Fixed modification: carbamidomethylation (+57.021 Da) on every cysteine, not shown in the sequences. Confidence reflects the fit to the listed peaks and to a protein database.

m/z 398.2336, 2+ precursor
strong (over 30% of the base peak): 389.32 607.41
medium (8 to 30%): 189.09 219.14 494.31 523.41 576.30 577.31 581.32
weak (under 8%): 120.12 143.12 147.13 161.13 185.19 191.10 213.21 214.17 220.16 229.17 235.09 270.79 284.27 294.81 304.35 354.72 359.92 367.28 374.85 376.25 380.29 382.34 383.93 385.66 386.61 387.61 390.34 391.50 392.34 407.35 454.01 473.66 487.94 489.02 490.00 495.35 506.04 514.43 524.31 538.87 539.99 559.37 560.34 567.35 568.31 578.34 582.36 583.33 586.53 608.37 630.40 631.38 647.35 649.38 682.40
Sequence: STISFIK (highly likely)
Modifications: none; Elemental formula: C37H62N8O11; Error: -1.5 ppm; Explained intensity: 22%; Protein match: Glycogen debranching enzyme (A0A8W8NU04); Position in protein: 1506-1512; Neutral mass: 794.453 Da
Ions assigned: 494.31 (y4); 607.41 (y5); 189.09 (b2); 284.27 (b3-H2O); 161.13 (a2); 120.12 (immonium F); 495.35 (y4 iso1); 608.37 (y5 iso1)

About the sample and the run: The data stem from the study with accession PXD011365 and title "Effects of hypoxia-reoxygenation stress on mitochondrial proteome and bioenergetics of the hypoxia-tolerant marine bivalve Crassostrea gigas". Sample source (organism): Magallana gigas. Recorded for this sample: material: gill mitochondria; extract: phosphoprotein-enriched mitochondrial proteins. enzyme=trypsin. Low-resolution MS/MS; allow 0.5 m/z on fragment masses.